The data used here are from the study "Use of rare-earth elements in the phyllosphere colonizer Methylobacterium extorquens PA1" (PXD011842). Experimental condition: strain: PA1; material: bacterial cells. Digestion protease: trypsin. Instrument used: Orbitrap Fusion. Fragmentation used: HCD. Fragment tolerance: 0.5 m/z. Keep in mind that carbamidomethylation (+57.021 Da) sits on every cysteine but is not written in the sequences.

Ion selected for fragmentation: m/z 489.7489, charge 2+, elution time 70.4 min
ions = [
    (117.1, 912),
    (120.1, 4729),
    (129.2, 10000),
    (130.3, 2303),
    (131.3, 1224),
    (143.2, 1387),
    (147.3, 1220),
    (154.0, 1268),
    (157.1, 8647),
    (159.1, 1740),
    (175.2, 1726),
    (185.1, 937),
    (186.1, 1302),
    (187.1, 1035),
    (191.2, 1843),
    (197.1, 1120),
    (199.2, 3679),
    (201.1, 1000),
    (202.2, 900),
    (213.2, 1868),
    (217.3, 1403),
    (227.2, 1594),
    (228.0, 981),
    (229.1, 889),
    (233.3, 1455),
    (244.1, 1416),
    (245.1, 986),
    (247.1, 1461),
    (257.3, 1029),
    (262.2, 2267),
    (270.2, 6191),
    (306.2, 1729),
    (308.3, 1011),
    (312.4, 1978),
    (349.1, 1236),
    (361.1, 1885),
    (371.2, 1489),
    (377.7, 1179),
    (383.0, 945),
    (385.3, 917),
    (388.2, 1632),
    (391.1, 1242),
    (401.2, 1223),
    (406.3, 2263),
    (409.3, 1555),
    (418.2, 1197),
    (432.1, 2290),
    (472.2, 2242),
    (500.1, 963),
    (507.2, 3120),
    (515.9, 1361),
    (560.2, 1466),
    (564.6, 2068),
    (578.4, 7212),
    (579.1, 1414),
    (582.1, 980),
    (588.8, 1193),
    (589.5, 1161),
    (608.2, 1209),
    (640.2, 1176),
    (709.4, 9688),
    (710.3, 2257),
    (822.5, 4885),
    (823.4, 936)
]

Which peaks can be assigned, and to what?
147.3 → y1 +K
262.2 → y2 +D
349.1 → y3 +S
406.3 → y4 +G
507.2 → y5 +T
578.4 → y6 +A
709.4 → y7 +M
822.5 → y8 +L
157.1 → b1 +(+43.01)-L
270.2 → b2 +L
401.2 → b3 +M
472.2 → b4 +A
244.1 → y2-H2O
388.2 → y4-H2O
129.2 → a1
710.3 → y7 isotope
823.4 → y8 isotope

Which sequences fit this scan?
(+43.01)-LLMATGSDK
Match confidence: strong, 90%

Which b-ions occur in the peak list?
b1, b2, b3 and b4.

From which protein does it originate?
Uncharacterized protein (BK022_04110, A0A1S1P3X3), residues 51 to 59; number of other genes with the same peptide: 1.

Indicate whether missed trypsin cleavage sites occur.
Zero missed sites.